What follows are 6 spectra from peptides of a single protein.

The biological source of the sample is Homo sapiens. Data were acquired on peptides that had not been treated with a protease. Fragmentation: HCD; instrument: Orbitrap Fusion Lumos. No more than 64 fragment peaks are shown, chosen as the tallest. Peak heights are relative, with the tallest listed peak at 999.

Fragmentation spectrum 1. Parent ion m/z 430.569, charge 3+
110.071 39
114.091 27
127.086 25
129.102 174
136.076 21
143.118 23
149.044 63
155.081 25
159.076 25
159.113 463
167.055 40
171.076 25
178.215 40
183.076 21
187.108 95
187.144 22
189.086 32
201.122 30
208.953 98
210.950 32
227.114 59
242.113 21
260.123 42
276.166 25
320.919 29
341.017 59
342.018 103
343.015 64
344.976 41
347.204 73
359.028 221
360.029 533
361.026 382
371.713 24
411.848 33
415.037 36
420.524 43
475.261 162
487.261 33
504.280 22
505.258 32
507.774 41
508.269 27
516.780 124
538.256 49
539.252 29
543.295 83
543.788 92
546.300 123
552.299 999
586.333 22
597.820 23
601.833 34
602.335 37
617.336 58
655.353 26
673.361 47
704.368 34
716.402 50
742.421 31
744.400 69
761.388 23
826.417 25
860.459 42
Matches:
1. SVSRVGSAAQTRA	99%
Fragment assignments: y11²⁺ at 552.299 | a2 at 159.113 | y4 at 475.261 | y5 at 546.300 | b2 at 187.108 | y11-NH3²⁺ at 543.788 | y11-H2O²⁺ at 543.295 | y3 at 347.204 | b8 at 744.400 | y6 at 617.336 | a8 at 716.402 | b7 at 673.361 | y9 at 860.459 | y12²⁺ iso1 at 602.335 | y12²⁺ at 601.833 | y7 at 704.368 | b7-H2O at 655.353 | SA internal at 159.076 | y8 at 761.388 | b6 at 586.333

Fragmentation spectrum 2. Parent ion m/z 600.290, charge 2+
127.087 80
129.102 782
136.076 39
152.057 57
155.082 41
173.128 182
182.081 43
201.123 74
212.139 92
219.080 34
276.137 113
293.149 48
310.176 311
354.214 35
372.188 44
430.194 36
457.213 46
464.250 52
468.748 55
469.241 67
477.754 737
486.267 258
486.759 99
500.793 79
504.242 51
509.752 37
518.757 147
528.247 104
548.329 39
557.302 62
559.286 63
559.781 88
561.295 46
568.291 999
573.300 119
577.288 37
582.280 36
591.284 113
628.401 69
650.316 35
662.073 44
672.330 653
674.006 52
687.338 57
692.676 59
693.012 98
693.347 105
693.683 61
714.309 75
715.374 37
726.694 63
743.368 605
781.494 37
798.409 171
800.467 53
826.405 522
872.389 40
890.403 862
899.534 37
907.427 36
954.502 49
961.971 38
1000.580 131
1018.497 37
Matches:
1. RLTDADAM[Oxidation]KY	99%
Fragment assignments: p-CH4SO²⁺ at 568.291 | b8 at 890.403 | b6 at 672.330 | b7 at 743.368 | b8-CH4SO at 826.405 | y2 at 310.176 | b4 at 486.267 | p-H2O²⁺ at 591.284 | y4 at 528.247 | y6 at 714.309 | b4-NH3 at 469.241 | b5 at 557.302 | y4-CH4SO at 464.250 | b9-CH4SO at 954.502 | y2-NH3 at 293.149 | y3 at 457.213 | b7²⁺ at 372.188 | y1 at 182.081 | b8-H2O at 872.389 | Y immonium at 136.076 | a7 at 715.374 | b9²⁺ at 509.752 | b9 at 1018.497 | b3-NH3 at 354.214 | y6-CH4SO at 650.316

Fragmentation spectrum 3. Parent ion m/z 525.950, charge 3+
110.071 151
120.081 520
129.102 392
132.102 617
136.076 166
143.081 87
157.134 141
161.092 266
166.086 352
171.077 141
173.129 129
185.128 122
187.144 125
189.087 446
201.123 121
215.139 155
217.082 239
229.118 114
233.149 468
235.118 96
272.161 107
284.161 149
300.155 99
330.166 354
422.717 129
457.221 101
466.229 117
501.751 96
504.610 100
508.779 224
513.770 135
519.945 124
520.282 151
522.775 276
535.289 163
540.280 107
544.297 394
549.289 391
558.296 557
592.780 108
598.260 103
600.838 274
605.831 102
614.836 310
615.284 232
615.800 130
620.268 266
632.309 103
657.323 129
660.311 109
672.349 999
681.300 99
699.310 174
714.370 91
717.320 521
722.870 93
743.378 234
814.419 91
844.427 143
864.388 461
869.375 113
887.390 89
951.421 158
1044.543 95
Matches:
1. GDRQTGKTSIAIDTI	99%
Fragment assignments: b13²⁺ at 672.349 | y1 at 132.102 | b11²⁺ at 558.296 | y2 at 233.149 | TS internal at 189.087 | b11-H2O²⁺ at 549.289 | y3-H2O at 330.166 | b12²⁺ at 614.836 | b10²⁺ at 522.775 | TS-CO internal at 161.092 | DT internal at 217.082 | b7 at 743.378 | b6 at 615.284 | y2-H2O at 215.139 | p-H2O³⁺ iso1 at 520.282 | b8 at 844.427 | IA-CO internal at 157.134 | TS-H2O internal at 171.077 | b10-H2O²⁺ at 513.770 | SI-CO internal at 173.129 | b8²⁺ at 422.717 | p-H2O³⁺ at 519.945 | IA internal at 185.128 | SI internal at 201.123 | b9²⁺ at 466.229 | ID internal at 229.118 | SIA internal at 272.161 | b6-NH3 at 598.260 | b12-H2O²⁺ at 605.831 | AID internal at 300.155 | b10 at 1044.543 | b14²⁺ at 722.870

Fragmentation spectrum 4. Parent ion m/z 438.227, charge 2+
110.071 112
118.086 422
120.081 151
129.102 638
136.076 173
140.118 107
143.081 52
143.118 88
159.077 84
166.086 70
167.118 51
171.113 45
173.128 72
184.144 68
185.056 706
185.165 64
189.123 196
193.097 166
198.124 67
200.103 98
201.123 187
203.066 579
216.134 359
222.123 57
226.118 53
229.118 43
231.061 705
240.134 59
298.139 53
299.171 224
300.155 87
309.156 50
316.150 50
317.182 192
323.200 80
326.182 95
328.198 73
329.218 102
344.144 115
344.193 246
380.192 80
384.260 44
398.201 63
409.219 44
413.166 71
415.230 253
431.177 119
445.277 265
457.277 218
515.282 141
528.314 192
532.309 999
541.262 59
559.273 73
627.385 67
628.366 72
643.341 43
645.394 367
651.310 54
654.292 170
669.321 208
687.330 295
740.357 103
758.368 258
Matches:
1. DDLSKQAV	99%
Fragment assignments: y5 at 532.309 | b2 at 231.061 | a2 at 203.066 | y1 at 118.086 | y6 at 645.394 | SK internal at 216.134 | b6 at 687.330 | y4 at 445.277 | b7 at 758.368 | SKQA internal at 415.230 | SKQ internal at 344.193 | y3-H2O at 299.171 | LSKQ internal at 457.277 | b6-H2O at 669.321 | y2 at 189.123 | y3 at 317.182 | LS internal at 201.123 | y5-NH3 at 515.282 | b4 at 431.177 | b3 at 344.144 | b7-H2O at 740.357 | LSK internal at 329.218 | QA internal at 200.103 | SKQ-H2O internal at 326.182 | y3-NH3 at 300.155 | y6²⁺ at 323.200 | b5 at 559.273 | KQA internal at 328.198 | y6-NH3 at 628.366 | LS-CO internal at 173.128 | b4-H2O at 413.166 | SK-H2O internal at 198.124 | y6-H2O at 627.385 | b5-H2O at 541.262 | a3 at 316.150 | y2-H2O at 171.113 | DL internal at 229.118

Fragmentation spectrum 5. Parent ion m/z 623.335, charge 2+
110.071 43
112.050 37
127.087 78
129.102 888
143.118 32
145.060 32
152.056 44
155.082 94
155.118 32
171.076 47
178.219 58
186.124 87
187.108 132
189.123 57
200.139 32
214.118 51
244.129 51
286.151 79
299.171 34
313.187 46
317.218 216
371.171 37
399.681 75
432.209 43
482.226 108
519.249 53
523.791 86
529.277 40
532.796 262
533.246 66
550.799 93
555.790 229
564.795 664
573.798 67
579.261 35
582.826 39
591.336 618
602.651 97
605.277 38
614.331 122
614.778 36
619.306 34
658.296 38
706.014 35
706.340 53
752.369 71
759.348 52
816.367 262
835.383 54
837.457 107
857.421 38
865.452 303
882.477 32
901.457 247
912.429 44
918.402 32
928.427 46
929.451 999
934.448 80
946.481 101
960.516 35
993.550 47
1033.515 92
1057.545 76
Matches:
1. REPM[Oxidation]QTGIKAV	99%
Fragment assignments: b8 at 929.451 | b10²⁺ at 564.795 | p-CH4SO²⁺ at 591.336 | b8-CH4SO at 865.452 | b7 at 816.367 | a8 at 901.457 | b10-H2O²⁺ at 555.790 | y3 at 317.218 | p-H2O²⁺ at 614.331 | b2 at 286.151 | b9 at 1057.545 | b7-H2O²⁺ at 399.681 | b7-CH4SO at 752.369 | y2 at 189.123 | b6 at 759.348 | b9-CH4SO at 993.550 | b8-NH3 at 912.429 | b9²⁺ at 529.277 | b5 at 658.296 | b6-H2O²⁺ at 371.171 | y9 at 960.516

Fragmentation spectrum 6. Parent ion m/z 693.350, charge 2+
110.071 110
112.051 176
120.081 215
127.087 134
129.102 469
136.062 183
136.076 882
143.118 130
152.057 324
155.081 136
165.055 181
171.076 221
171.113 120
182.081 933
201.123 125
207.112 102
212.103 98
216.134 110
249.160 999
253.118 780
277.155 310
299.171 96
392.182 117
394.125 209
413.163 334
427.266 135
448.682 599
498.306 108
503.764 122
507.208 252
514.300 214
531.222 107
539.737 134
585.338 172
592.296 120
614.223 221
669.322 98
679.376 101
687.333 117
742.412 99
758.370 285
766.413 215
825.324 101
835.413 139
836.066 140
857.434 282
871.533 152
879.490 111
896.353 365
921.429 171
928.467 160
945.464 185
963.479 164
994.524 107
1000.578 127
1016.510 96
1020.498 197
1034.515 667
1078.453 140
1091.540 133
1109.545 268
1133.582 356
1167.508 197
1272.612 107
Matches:
1. IYDDLSKQAVAY	99%
Fragment assignments: a2 at 249.160 | y1 at 182.081 | Y immonium at 136.076 | y2 at 253.118 | b9 at 1034.515 | b10 at 1133.582 | b2 at 277.155 | y10 at 1109.545 | b4 at 507.208 | y7 at 766.413 | YDD internal at 394.125 | b8-H2O at 945.464 | b8 at 963.479 | b7 at 835.413 | KQAV internal at 427.266 | y10-H2O at 1091.540 | AV-CO internal at 143.118 | LS internal at 201.123 | AV internal at 171.113 | b3 at 392.182 | y8 at 879.490 | SK internal at 216.134 | y11 at 1272.612 | y9 at 994.524 | y6 at 679.376 | b9-H2O at 1016.510 | QAV internal at 299.171

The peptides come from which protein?
ATP synthase F(1) complex subunit alpha, mitochondrial (ATP5F1A, P25705).

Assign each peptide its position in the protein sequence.
REPMQTGIKAV (186-196), GDRQTGKTSIAIDTI (212-226), RLTDADAMKY (262-271), IYDDLSKQAVAY (310-321), DDLSKQAV (312-319), SVSRVGSAAQTRA (413-425).

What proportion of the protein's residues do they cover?
Sequence coverage is 11% (61 of 553 residues).